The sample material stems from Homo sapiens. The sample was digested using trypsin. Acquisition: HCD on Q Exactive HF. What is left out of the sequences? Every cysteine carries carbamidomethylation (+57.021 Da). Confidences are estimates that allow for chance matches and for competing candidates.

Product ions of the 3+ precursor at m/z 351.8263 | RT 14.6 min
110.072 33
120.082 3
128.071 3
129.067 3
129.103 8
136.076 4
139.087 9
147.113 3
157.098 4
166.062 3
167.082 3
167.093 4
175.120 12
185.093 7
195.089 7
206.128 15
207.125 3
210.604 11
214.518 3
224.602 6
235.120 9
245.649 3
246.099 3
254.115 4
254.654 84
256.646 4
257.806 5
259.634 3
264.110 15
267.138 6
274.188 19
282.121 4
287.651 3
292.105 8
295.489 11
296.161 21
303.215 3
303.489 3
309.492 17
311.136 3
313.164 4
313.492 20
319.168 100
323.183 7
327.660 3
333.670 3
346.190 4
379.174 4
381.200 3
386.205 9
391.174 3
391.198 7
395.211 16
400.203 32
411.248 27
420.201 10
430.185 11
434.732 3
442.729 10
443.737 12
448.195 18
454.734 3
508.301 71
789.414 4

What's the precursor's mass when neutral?
1052.457 Da, i.e. (m/z − 1.00728) × 3.

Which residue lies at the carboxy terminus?
Arginine (R).

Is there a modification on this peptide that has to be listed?
Yes. Modification(s): phosphorylation on S1.

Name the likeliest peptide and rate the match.
S[Phospho]PSGHPHVR
Confidence: 95%

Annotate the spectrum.
Imm-H at 110.072; internal-PS-28 at 157.098; b(2)-98 at 167.082; internal-GH-28 at 167.093; y(1) at 175.120; internal-PS at 185.093; internal-GH at 195.089; y(3)^2 at 206.128; internal-HP-28 at 207.125; b(5)-98^2 at 224.602; internal-HP at 235.120; b(3)-98 at 254.115; y(4)^2 at 254.654; internal-SGH-18 at 264.110; y(2) at 274.188; internal-SGH at 282.121; y(8)^3 at 296.161; b(4)-98 at 311.136; prec-98^3 at 319.168; y(5)^2 at 323.183; internal-PSGH at 379.174; y(7)-18^2 at 386.205; y(7)^2 at 395.211; y(3) at 411.248; y(8)-18^2 at 434.732; y(8)^2 at 443.737; b(5)-98 at 448.195; y(4) at 508.301; y(7) at 789.414